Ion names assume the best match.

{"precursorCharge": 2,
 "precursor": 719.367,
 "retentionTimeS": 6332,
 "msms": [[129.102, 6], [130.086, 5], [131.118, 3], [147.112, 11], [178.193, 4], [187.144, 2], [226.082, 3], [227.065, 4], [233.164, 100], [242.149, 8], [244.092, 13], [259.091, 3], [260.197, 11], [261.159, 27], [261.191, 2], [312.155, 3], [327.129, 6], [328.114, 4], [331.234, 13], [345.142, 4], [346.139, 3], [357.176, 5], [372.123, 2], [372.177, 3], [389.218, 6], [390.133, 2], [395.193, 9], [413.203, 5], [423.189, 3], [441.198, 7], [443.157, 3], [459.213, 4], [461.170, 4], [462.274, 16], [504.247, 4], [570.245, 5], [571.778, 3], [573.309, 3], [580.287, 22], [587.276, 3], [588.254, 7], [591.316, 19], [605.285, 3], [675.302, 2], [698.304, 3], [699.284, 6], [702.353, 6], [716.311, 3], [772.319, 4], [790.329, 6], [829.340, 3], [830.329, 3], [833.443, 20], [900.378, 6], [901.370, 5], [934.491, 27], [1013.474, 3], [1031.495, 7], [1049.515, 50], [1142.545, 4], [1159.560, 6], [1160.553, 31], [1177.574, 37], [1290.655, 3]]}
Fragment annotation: 233.16 -> a2; 1049.52 -> y9; 1177.57 -> y10; 1160.55 -> y10-NH3; 261.16 -> b2; 934.49 -> y8; 580.29 -> y10-H2O^2+; 833.44 -> y7; 591.32 -> y5; 462.27 -> y4; 331.23 -> y3; 244.09 -> internal-QD; 147.11 -> y1; 260.20 -> y2; 242.15 -> internal-LQ; 327.13 -> internal-QDT-H2O; 389.22 -> b3; 1159.56 -> y10-H2O; 129.10 -> y1-H2O; 702.35 -> y6-H2O; 357.18 -> internal-LQD; 130.09 -> y1-NH3; 461.17 -> internal-EEMA; 504.25 -> b4; 345.14 -> internal-QDT; 372.18 -> internal-IEE; 587.28 -> b5-H2O; 1290.66 -> y11; 573.31 -> y5-H2O; 259.09 -> internal-EE; 372.12 -> internal-EEM-H2O; 390.13 -> internal-EEM
Best candidate: FLQDTIEEMALK
Probability: 0.99
Modifications: none | Elemental formula: C64H104N14O21S | Intensity explained: 79% | Source protein: Mitochondrial proton/calcium exchanger protein (LETM1, O95202) | Location: 263-274 | Protein's organism: Homo sapiens | Measured neutral mass: 1436.719 Da

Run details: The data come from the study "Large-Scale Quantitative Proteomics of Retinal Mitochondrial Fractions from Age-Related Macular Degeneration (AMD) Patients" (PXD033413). In terms of species, the sample is from Homo sapiens. Recorded for this sample: material: retinal pigment epithelium, organelle-enriched fraction; clinical group: early AMD (Minnesota Grading System stage 2). Protease for the digest: trypsin. MS used: Orbitrap Fusion Lumos.